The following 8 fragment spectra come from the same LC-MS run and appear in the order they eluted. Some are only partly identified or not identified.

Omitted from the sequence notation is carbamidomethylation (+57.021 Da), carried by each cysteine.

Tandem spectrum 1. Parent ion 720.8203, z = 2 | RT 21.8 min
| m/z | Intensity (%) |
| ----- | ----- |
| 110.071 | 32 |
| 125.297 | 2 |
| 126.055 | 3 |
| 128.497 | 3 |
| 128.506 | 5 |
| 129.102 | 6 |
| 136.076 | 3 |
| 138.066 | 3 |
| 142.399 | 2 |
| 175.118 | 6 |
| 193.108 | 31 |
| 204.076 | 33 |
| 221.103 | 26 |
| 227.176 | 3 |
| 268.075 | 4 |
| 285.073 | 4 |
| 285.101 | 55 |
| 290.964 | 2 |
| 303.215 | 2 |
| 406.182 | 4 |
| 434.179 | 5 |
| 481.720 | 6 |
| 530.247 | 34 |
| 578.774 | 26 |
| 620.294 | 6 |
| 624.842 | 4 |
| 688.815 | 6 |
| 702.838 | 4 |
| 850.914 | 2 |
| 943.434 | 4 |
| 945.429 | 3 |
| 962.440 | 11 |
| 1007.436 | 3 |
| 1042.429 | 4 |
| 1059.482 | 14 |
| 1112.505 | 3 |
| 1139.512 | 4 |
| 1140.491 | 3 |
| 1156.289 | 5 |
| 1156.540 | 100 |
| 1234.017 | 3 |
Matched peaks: 175.118 [y1]; 620.294 [y5]; 962.440 [y8]; 481.720 [y8²⁺]; 1059.482 [y9]; 530.247 [y9²⁺]; 1156.540 [y10]; 578.774 [y10²⁺]; 285.101 [b2]; 1139.512 [y10-NH3]; 221.103 [b2-CH4SO]; 110.071 [Imm-H]
Assignment: HM[+15.9949]PPPNMTTNER (confidence 90%)
Elemental formula: C58H93N19O20S2
Explained intensity: 67%
Backbone bonds with an ion: 5 of 11
Protein's organism: Homo sapiens
Measured neutral mass: 1439.626 Da
Order not shown by the fragments: H1-M2, P5-M7, T8-E11

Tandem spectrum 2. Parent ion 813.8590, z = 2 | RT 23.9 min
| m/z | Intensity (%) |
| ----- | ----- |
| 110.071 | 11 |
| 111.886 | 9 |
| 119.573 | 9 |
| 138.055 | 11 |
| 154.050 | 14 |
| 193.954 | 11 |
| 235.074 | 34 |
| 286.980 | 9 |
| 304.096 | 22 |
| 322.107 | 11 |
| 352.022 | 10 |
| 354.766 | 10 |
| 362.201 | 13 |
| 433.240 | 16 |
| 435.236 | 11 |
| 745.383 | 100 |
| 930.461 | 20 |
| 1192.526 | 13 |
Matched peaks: 362.201 [y3]; 433.240 [y4]; 745.383 [y7]; 930.461 [y9]; 1192.526 [y11]; 235.074 [b2]; 322.107 [b3]; 304.096 [b3-H2O]
Assignment: SM[+15.9949]SLDM[+15.9949]GQPSQANTK (confidence 99%)
Elemental formula: C63H107N19O27S2
Explained intensity: 68%
Backbone bonds with an ion: 7 of 14
Protein's organism: Homo sapiens
Measured neutral mass: 1625.703 Da
Order not shown by the fragments: S1-M2, D5-M6, G7-Q8, P9-Q11, N13-K15

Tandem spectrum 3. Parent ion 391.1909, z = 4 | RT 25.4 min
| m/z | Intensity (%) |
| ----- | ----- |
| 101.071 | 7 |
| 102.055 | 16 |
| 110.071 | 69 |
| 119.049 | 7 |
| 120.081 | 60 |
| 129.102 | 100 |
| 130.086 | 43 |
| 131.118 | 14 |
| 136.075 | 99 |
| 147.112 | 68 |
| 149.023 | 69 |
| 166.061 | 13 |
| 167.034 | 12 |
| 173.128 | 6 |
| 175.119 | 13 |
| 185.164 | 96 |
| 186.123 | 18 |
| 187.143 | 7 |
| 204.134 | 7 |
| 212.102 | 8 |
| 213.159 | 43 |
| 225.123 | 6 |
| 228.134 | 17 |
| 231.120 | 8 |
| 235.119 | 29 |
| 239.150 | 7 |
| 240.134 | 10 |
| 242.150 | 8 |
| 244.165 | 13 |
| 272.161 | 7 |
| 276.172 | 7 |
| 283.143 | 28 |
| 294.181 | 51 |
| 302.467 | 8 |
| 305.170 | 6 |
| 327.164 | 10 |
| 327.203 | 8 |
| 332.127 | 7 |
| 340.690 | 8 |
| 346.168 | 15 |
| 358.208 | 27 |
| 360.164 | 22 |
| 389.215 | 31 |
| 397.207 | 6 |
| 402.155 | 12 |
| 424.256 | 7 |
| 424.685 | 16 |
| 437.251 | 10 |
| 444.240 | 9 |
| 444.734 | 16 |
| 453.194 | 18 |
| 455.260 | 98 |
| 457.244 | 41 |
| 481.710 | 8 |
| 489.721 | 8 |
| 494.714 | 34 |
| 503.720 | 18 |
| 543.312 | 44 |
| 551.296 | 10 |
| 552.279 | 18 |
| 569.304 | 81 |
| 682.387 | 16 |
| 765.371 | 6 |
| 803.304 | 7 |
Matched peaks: 147.112 [y1]; 294.181 [y2]; 457.244 [y3]; 186.123 [b2]; 360.164 [b7²⁺]; 424.685 [b8²⁺]; 453.194 [b9²⁺]; 302.467 [b9³⁺]; 503.720 [b10²⁺]; 129.102 [y1-H2O]; 130.086 [y1-NH3]; 276.172 [y2-H2O]; 305.170 [b3-H2O]; 494.714 [b10-H2O²⁺]; 102.055 [Imm-E]; 110.071 [Imm-H]; 120.081 [Imm-F]; 136.075 [Imm-Y]
Assignment: GKHDGSHEGTVYFK (confidence 99%)
Elemental formula: C69H100N20O22
Explained intensity: 44%
Backbone bonds with an ion: 8 of 13
Protein's organism: Homo sapiens
Measured neutral mass: 1560.734 Da
Order not shown by the fragments: G1-K2, H3-H7

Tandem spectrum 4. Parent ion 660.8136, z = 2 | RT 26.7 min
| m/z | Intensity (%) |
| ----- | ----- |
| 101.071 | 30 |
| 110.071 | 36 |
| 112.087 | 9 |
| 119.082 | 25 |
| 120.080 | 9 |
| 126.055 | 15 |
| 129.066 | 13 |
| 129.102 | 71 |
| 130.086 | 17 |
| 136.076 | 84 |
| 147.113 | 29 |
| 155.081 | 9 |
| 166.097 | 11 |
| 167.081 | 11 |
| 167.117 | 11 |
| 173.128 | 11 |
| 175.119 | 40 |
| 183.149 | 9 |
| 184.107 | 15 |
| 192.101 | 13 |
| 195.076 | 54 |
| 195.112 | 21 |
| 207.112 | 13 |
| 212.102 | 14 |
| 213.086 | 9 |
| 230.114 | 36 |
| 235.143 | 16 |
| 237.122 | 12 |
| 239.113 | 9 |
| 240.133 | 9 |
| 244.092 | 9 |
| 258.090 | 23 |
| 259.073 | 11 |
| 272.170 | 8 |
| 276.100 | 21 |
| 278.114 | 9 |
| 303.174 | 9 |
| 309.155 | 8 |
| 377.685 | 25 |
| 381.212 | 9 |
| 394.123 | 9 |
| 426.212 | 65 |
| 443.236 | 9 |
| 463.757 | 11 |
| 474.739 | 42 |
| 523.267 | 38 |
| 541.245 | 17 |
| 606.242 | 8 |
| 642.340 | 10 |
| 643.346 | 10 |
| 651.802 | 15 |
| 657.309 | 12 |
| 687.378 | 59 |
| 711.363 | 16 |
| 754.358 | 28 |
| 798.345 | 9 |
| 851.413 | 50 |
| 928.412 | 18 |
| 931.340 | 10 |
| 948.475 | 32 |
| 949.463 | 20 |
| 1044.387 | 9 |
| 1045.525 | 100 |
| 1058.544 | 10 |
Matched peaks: 175.119 [y1]; 303.174 [y3]; 657.309 [y6]; 754.358 [y7]; 377.685 [y7²⁺]; 851.413 [y8]; 426.212 [y8²⁺]; 948.475 [y9]; 474.739 [y9²⁺]; 1045.525 [y10]; 523.267 [y10²⁺]; 276.100 [b2]; 212.102 [b2-CH4SO]; 258.090 [b2-H2O]; 259.073 [b2-NH3]; 309.155 [b3-CH4SO]; 101.071 [a1]; 651.802 [p-H2O²⁺]; 112.087 [Imm-R-NH3]
Assignment: QM[+15.9949]PPPPPCPAGR (confidence 99%)
Elemental formula: C56H89N17O16S2
Explained intensity: 41%
Backbone bonds with an ion: 7 of 11
Protein's organism: Homo sapiens
Measured neutral mass: 1319.613 Da
Order not shown by the fragments: Q1-M2, P7-P9, A10-G11

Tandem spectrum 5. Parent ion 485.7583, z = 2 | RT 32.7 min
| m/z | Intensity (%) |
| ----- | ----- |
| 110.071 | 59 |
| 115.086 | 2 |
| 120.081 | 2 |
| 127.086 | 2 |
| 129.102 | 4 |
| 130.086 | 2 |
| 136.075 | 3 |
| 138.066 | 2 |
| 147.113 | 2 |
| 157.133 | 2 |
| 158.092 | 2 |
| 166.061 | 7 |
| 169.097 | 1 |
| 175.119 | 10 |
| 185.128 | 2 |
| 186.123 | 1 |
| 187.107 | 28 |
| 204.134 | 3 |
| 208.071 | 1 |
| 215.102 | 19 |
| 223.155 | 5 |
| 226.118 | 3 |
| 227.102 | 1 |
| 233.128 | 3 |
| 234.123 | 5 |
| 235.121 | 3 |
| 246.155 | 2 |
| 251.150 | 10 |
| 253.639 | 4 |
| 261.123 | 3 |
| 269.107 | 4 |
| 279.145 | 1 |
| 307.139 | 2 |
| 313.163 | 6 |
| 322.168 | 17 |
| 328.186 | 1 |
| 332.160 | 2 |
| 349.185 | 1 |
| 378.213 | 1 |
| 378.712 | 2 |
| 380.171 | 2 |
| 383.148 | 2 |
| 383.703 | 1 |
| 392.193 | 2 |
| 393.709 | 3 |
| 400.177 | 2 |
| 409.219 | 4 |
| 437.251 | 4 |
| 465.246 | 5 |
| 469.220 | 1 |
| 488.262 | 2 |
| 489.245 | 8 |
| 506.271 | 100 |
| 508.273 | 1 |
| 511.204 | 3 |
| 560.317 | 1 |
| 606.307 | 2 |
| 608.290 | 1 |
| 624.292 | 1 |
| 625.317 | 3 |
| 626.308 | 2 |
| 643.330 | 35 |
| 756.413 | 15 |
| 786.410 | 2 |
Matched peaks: 175.119 [y1]; 246.155 [y2]; 409.219 [y3]; 506.271 [y4]; 253.639 [y4²⁺]; 643.330 [y5]; 322.168 [y5²⁺]; 756.413 [y6]; 378.712 [y6²⁺]; 215.102 [b2]; 328.186 [b3]; 465.246 [b4]; 233.128 [b4²⁺]; 158.092 [y1-NH3]; 392.193 [y3-NH3]; 488.262 [y4-H2O]; 489.245 [y4-NH3]; 626.308 [y5-NH3]; 187.107 [a2]; 437.251 [a4]; 223.155 [internal IH-CO]; 251.150 [internal IH]; 261.123 [internal PY]; 332.160 [internal PYA]; 469.220 [internal HPYA]; 110.071 [Imm-H]; 136.075 [Imm-Y]
Assignment: DVIHPYAR (confidence 99%)
Elemental formula: C44H67N13O12
Explained intensity: 80%
Backbone bonds with an ion: 6 of 7
Protein's organism: Homo sapiens
Measured neutral mass: 969.502 Da
Order not shown by the fragments: D1-V2
Apparently also in the isolation window: MHNQIPQVTSDGK, charge 3, m/z 485.57; its peaks: 147.113 [y1]; 204.134 [y2]; 269.107 [b2]; 383.148 [b3]; 511.204 [b4]; 606.307 [y6]; 624.292 [b5]

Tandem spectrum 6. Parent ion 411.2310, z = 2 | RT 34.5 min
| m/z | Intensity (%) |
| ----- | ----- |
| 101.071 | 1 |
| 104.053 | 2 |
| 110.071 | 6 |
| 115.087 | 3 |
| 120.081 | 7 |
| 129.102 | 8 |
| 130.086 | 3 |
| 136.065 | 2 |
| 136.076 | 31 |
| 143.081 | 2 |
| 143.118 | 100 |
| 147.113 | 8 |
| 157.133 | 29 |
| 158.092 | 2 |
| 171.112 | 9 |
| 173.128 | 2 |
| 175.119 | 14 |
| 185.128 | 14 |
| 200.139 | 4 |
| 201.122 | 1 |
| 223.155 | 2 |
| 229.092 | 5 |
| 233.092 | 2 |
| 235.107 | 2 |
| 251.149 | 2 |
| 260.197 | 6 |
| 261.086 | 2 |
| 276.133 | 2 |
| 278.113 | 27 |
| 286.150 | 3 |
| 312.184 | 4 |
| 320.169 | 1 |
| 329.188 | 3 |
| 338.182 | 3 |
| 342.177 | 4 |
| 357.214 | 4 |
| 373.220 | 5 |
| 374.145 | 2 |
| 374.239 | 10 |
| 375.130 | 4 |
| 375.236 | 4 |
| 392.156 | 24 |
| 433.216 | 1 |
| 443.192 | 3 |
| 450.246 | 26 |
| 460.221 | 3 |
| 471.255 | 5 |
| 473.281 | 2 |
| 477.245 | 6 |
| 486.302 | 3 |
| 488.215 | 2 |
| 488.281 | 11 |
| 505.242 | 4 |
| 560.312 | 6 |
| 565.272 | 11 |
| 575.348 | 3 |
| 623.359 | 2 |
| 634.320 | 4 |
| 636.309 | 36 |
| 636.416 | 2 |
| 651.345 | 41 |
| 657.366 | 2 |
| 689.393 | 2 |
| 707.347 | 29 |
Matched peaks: 147.113 [y1]; 260.197 [y2]; 374.239 [y3]; 488.281 [y4]; 651.345 [y5]; 171.112 [b2]; 129.102 [y1-H2O]; 130.086 [y1-NH3]; 357.214 [y3-NH3]; 471.255 [y4-NH3]; 634.320 [y5-NH3]; 143.118 [a2]; 229.092 [internal NN]; 278.113 [internal YN]; 342.177 [internal NNI]; 392.156 [internal YNN]; 505.242 [internal IYNN]; 136.076 [Imm-Y]
Assignment: GIYNNIK (confidence 98%)
Elemental formula: C37H60N10O11
Explained intensity: 53%
Backbone bonds with an ion: 5 of 6
Protein's organism: Homo sapiens
Measured neutral mass: 820.447 Da
Order not shown by the fragments: G1-I2

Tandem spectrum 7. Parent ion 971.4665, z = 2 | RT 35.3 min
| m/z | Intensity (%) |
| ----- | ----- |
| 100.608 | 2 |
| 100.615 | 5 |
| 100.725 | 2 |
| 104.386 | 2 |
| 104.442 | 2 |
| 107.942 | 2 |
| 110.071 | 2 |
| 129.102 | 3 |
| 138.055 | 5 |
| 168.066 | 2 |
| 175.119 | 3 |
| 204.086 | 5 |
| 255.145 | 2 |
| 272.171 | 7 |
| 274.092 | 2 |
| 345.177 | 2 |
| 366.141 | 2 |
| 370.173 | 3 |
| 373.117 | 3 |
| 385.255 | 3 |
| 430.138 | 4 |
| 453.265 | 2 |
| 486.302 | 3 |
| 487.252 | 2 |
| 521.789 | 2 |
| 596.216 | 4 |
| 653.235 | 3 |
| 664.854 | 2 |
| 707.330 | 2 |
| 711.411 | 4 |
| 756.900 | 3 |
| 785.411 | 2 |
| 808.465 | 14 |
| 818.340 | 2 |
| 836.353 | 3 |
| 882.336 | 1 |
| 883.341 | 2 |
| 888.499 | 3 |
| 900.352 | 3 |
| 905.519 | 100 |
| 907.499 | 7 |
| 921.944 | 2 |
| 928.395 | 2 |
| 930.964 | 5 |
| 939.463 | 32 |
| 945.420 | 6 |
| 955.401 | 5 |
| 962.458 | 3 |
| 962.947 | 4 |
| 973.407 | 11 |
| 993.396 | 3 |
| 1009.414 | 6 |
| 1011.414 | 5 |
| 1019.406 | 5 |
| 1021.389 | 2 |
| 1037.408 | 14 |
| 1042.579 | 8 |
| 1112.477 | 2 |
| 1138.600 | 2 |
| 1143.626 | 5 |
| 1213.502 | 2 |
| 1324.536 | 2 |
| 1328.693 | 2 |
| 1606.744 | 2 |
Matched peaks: 175.119 [y1]; 272.171 [y2]; 385.255 [y3]; 486.302 [y4]; 711.411 [y6]; 808.465 [y7]; 905.519 [y8]; 1042.579 [y9]; 521.789 [y9²⁺]; 1143.626 [y10]; 1328.693 [y12]; 664.854 [y12²⁺]; 756.900 [y14²⁺]; 785.411 [y15²⁺]; 373.117 [b3]; 430.138 [b4]; 900.352 [b9]; 1037.408 [b10]; 255.145 [y2-NH3]; 888.499 [y8-NH3]; 366.141 [b4-CH4SO]; 596.216 [b6-H2O]; 653.235 [b7-H2O]; 836.353 [b9-CH4SO]; 882.336 [b9-H2O]; 973.407 [b10-CH4SO]; 1019.406 [b10-H2O]; 1213.502 [b12-H2O]; 1009.414 [a10]; 939.463 [p-CH4SO²⁺]; 962.458 [p-H2O²⁺]; 962.947 [p-NH3²⁺]; 370.173 [internal PSGQ]; 110.071 [Imm-H]; 883.341 [b9-H2O M+1]
Assignment: [-17.0265]-QNM[+15.9949]GPSGQTHPPPQTLPR (confidence 99%)
Elemental formula: C82H128N26O27S
Explained intensity: 76%
Backbone bonds with an ion: 12 of 17
Protein's organism: Homo sapiens
Measured neutral mass: 1940.918 Da
Order not shown by the fragments: Q1-M3, P5-S6, G7-Q8, P13-Q14

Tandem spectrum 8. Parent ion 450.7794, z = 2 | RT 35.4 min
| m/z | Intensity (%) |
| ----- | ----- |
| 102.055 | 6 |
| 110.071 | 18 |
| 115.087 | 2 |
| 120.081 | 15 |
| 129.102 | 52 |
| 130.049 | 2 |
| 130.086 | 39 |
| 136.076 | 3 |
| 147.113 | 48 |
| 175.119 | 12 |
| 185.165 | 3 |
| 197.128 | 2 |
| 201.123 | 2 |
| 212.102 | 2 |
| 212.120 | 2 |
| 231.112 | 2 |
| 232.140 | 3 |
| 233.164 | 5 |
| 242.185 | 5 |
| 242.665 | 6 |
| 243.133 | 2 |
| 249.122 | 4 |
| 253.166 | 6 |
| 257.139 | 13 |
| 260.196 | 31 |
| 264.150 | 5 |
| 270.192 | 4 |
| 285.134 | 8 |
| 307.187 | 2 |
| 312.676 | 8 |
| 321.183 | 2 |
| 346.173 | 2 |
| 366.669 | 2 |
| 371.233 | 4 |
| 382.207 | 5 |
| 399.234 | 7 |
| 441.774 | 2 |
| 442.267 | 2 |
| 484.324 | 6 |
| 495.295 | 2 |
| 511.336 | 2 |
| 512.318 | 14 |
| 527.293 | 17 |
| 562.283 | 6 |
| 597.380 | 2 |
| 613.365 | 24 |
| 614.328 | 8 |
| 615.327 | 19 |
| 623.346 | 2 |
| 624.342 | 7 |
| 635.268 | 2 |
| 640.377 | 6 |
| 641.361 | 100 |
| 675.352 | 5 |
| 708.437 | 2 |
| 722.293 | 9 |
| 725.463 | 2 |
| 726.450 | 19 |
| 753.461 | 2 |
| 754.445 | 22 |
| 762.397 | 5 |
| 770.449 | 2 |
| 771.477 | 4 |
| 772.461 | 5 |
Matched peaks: 147.113 [y1]; 260.196 [y2]; 270.192 [b2]; 399.234 [b3]; 512.318 [b4]; 641.361 [b5]; 321.183 [b5²⁺]; 754.445 [b6]; 129.102 [y1-H2O]; 130.086 [y1-NH3]; 242.185 [y2-H2O]; 253.166 [b2-NH3]; 382.207 [b3-NH3]; 495.295 [b4-NH3]; 623.346 [b5-H2O]; 484.324 [a4]; 613.365 [a5]; 726.450 [a6]; 441.774 [p-H2O²⁺]; 442.267 [p-NH3²⁺]; 243.133 [internal EI]; 102.055 [Imm-E]
Assignment: LREIELK (confidence 55%); or IREIELK (confidence 35%); or IRELELK (confidence 10%)
Measured neutral mass: 899.544 Da

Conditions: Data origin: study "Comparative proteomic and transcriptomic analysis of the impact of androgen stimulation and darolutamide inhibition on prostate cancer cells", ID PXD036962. Organism(s): Homo sapiens. Experimental condition: strain: VCaP; material: prostate cancer cell line. Cleaved with trypsin. Note that the data were acquired on Q Exactive Plus with HCD fragmentation.